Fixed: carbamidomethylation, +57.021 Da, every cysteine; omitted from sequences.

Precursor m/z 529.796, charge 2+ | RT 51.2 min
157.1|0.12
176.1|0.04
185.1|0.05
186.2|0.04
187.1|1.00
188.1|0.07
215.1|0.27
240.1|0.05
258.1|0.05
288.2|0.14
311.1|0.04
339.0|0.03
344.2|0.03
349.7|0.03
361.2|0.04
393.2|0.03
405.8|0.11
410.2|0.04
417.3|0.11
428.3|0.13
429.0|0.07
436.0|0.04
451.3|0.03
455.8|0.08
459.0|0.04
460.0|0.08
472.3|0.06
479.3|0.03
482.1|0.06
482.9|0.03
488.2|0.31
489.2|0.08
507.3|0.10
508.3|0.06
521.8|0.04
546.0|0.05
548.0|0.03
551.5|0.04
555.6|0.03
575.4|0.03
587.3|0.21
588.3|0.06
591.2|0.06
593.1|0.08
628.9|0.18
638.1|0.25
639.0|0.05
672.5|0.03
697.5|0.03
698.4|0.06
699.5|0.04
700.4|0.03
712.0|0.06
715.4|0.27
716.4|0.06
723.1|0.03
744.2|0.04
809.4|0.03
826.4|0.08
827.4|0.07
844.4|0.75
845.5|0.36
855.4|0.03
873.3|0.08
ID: TIEQVAELR - 99%
Theoretical neutral mass: 1057.5768 Da
Matched intensity: 59%
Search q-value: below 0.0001
Organism: Filifactor alocis
Measured neutral mass: 1057.577 Da
Matched peaks:
m/z 157.1: y1-H2O
m/z 187.1: a2
m/z 215.1: b2
m/z 288.2: y2
m/z 344.2: b3
m/z 417.3: y3
m/z 472.3: b4
m/z 488.2: y4
m/z 489.2: y4 isotope
m/z 587.3: y5
m/z 588.3: y5 isotope
m/z 698.4: y6-NH3
m/z 715.4: y6
m/z 716.4: y6 isotope
m/z 826.4: y7-H2O
m/z 844.4: y7
m/z 845.5: y7 isotope

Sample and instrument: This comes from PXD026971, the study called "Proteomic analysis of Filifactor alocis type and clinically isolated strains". The biological material was derived from Filifactor alocis. Sample conditions: material: cells; medium: fastidious anaerobe agar; time: 3 days; extract: tryptic digest (PreOmics iST). The peptides come from proteins digested with trypsin. Run on Orbitrap Fusion, fragmented with HCD. Fragments were measured at unit resolution, so match them within 0.5 m/z.